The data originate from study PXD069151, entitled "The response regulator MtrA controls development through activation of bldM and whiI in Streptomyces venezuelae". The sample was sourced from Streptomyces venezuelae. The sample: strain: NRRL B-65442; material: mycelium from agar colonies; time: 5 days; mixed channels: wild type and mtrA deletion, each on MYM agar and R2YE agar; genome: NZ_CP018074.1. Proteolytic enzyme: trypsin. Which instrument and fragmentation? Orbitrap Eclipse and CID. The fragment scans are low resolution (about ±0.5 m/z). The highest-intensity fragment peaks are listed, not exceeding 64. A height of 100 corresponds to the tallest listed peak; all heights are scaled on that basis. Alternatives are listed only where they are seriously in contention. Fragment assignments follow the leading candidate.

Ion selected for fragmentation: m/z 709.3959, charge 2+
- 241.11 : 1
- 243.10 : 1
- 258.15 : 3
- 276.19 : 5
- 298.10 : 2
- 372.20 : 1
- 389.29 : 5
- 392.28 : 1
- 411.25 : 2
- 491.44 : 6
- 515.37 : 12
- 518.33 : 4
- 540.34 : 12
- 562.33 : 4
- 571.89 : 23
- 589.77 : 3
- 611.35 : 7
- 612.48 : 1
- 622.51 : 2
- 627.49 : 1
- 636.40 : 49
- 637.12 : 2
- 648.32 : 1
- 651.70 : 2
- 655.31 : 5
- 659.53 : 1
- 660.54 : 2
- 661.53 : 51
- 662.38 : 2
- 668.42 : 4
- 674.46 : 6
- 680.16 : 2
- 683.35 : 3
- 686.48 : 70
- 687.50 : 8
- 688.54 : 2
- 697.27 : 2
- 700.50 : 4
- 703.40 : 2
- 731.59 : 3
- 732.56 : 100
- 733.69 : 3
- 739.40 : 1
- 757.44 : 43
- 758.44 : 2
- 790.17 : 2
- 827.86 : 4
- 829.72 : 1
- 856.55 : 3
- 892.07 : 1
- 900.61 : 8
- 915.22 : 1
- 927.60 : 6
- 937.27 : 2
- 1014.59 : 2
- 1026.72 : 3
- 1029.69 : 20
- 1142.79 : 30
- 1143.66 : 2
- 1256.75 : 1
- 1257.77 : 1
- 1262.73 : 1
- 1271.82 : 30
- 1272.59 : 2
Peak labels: 258.15 = y2-H2O; 276.19 = y2; 389.29 = y3; 491.44 = b2; 518.33 = y4; 562.33 = b3; 661.53 = b4; 662.38 = b4 M+1; 668.42 = y6-H2O; 686.48 = y6; 687.50 = y6 M+1; 700.50 = precursor-H2O++; 732.56 = b5; 733.69 = b5 M+1; 757.44 = y7; 758.44 = y7 M+1; 856.55 = y8; 900.61 = b7; 927.60 = y9; 1026.72 = y10; 1029.69 = b8; 1142.79 = b9; 1143.66 = b9 M+1; 1271.82 = b10
Interpretation: (tmtpro)-SVAVAPAELEQ
Confidence: 99%
Modifications: a TMTpro tag on the N-terminus | Chemical formula: C56[13C]7H105N13[15N]2O21 | Calculated monoisotopic mass: 1416.7785 Da | Mass error: -0.9 ppm | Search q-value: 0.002